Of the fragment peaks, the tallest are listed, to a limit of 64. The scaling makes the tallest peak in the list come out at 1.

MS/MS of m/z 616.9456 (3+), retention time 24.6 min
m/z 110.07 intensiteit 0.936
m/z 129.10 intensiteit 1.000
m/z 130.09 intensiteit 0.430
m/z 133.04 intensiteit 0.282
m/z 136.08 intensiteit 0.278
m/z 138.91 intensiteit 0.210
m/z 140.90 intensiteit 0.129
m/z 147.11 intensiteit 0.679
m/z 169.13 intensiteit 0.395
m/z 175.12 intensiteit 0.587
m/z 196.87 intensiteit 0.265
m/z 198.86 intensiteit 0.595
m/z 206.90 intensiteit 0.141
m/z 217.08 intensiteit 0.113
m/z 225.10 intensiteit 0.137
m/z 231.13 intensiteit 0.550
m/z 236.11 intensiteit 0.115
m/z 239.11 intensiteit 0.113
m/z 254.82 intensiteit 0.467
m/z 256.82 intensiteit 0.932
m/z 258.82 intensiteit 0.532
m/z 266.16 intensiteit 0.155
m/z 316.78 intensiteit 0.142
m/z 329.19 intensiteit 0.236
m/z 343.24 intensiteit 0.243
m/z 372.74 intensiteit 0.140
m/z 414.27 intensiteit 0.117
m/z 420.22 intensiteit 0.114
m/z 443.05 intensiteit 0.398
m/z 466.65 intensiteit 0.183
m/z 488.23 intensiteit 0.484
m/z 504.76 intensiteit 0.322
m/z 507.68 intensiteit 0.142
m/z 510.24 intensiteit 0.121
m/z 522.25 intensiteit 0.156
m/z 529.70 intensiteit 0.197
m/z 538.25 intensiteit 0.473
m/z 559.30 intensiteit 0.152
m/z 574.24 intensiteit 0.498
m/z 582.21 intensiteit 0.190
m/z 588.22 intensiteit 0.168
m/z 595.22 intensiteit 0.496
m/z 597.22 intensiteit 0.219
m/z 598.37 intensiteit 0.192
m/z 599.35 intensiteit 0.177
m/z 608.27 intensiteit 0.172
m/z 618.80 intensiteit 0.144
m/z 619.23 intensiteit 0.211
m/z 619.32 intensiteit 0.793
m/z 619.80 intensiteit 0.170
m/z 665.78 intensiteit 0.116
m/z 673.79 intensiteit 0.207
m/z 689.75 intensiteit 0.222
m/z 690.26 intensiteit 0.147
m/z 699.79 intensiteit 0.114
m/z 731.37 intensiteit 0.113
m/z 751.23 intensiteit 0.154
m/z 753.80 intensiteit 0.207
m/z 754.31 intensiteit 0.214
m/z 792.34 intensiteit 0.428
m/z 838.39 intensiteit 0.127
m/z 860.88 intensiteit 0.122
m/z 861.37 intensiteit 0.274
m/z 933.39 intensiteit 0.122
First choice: KHSEEDDDRYAC(cam)PVK, fairly high, 90%
Mods: carbamidomethylation on C12; Calculated monoisotopic mass: 1847.8108 Da; Mass error: +2.2 ppm; Matched intensity: 29%; Backbone bonds with an ion: 5 of 14; Source protein: NAD(+) diphosphatase (CAALFM_C602410WA, A0A1D8PPW7); Measured neutral mass: 1847.815 Da
Fragment annotation: 110.07 imm H, 129.10 y1-H2O, 130.09 y1-NH3, 133.04 imm C(cam), 136.08 imm Y, 147.11 y1, 266.16 b2, 343.24 y3, 504.76 y8^2, 673.79 b11^2, 753.80 b12^2, 754.31 b12^2 iso1, 792.34 y13^2

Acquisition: Material from Candida albicans was analysed. Sample conditions: material: isolated mitochondria; extract: FASP trypsin digest. The proteins were cleaved with trypsin. Run on LTQ Orbitrap Elite, fragmented with HCD.